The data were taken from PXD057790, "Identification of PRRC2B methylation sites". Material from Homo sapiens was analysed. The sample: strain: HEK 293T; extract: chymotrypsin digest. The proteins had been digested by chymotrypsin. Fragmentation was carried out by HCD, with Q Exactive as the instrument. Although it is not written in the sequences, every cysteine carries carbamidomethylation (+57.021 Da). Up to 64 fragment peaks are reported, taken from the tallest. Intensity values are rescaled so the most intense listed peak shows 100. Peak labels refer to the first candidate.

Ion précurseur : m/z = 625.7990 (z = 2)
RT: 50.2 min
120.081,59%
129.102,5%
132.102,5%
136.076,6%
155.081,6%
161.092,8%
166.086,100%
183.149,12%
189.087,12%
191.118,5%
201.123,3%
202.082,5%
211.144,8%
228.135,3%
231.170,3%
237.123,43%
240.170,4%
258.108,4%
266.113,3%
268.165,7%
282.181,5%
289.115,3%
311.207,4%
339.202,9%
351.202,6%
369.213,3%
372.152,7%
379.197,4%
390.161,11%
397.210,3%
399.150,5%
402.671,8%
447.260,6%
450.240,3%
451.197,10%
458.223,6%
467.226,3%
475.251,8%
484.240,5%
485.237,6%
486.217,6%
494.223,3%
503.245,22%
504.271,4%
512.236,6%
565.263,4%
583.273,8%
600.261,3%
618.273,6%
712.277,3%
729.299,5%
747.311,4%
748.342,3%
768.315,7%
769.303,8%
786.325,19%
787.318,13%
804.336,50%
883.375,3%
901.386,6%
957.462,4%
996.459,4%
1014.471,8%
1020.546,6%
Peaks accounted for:
m/z 166.086: y1
m/z 237.123: y2
m/z 447.260: y4
m/z 189.087: b2
m/z 390.161: b4
m/z 503.245: b5
m/z 618.273: b6
m/z 747.311: b7
m/z 804.336: b8
m/z 901.386: b9
m/z 1014.471: b10
m/z 957.462: y9-H2O
m/z 258.108: b3-H2O
m/z 372.152: b4-H2O
m/z 485.237: b5-H2O
m/z 486.217: b5-NH3
m/z 600.261: b6-H2O
m/z 729.299: b7-H2O
m/z 786.325: b8-H2O
m/z 883.375: b9-H2O
m/z 996.459: b10-H2O
m/z 161.092: a2
m/z 475.251: a5
m/z 155.081: internal GP
m/z 183.149: internal PL-CO
m/z 202.082: internal SN
m/z 211.144: internal PL
m/z 228.135: internal NI
m/z 268.165: internal GPL
m/z 282.181: internal PLA
m/z 289.115: internal SSN
m/z 339.202: internal GPLA
m/z 397.210: internal EGPL
m/z 399.150: internal DEGP
m/z 120.081: imm F
Top candidate: TSSNIDEGPLAF
Assignment confidence: 99%
Modified residues: none | Formula: C54H83N13O21 | Calculated mass: 1249.5826 Da | Explained intensity: 76% | Backbone bonds with an ion: 9 of 11 | Protein: ATP-dependent RNA helicase A (DHX9, Q08211) | Position in protein: 343-354 | Taxon: Homo sapiens | Observed mass: 1249.583 Da | Order not fixed by the main ion series: T1-S2, S3-N4